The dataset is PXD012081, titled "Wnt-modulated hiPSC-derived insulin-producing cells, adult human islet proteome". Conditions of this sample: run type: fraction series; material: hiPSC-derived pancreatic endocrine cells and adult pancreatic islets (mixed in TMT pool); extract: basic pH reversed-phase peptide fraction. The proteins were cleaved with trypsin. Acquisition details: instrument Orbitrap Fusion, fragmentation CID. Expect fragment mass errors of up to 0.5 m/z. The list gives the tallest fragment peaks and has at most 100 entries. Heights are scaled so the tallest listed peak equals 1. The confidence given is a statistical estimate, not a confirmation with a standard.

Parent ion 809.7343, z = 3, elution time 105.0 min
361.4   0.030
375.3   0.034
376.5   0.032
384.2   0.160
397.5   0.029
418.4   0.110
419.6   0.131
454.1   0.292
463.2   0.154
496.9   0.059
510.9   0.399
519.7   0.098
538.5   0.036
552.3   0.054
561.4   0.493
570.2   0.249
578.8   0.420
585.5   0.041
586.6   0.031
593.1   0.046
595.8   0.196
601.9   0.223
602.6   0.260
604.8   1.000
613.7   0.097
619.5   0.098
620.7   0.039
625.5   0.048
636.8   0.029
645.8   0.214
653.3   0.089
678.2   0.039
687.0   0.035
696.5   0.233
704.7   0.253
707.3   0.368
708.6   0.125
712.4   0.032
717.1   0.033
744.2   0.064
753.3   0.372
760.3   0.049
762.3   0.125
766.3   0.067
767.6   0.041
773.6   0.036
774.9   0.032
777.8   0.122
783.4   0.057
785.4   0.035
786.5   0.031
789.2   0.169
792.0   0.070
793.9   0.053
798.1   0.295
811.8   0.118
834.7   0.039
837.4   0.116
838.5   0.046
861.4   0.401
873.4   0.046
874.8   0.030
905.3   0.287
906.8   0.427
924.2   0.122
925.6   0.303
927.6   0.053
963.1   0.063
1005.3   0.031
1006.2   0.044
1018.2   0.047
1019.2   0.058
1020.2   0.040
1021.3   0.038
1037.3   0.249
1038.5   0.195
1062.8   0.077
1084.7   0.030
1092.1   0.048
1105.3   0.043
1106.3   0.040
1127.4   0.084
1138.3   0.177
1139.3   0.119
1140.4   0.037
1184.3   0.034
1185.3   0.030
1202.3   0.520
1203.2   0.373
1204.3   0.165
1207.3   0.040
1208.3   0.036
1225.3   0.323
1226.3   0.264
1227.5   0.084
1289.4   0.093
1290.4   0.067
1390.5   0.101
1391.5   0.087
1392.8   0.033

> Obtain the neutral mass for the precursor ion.
2426.181 Da, the result of (m/z minus 1.00728) times 3.

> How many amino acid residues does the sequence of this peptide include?
It has 20 residues.

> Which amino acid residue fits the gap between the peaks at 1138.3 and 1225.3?
The spacing comes out at 87.0. That corresponds to serine (S), residue mass 87.0.

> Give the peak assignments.
601.9 (y11++) | 645.8 (y12++) | 707.3 (y6) | 762.3 (b12++) | 766.3 (b4) | 811.8 (b13++) | 837.4 (b5) | 838.5 (b5 M+1) | 861.4 (b14++) | 905.3 (y8) | 924.2 (b6) | 925.6 (b15++) | 1005.3 (b16++) | 1018.2 (y9) | 1037.3 (b7) | 1105.3 (y10) | 1127.4 (b19++) | 1138.3 (b8) | 1139.3 (b8 M+1) | 1202.3 (y11) | 1203.2 (y11 M+1) | 1225.3 (b9) | 1226.3 (b9 M+1) | 1289.4 (y12) | 1290.4 (y12 M+1) | 1390.5 (y13) | 1391.5 (y13 M+1)

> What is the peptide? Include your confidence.
[TMT6plex]-NFQM[Oxidation]ASITSPSLVVEC[Carbamidomethyl]GGER - 99%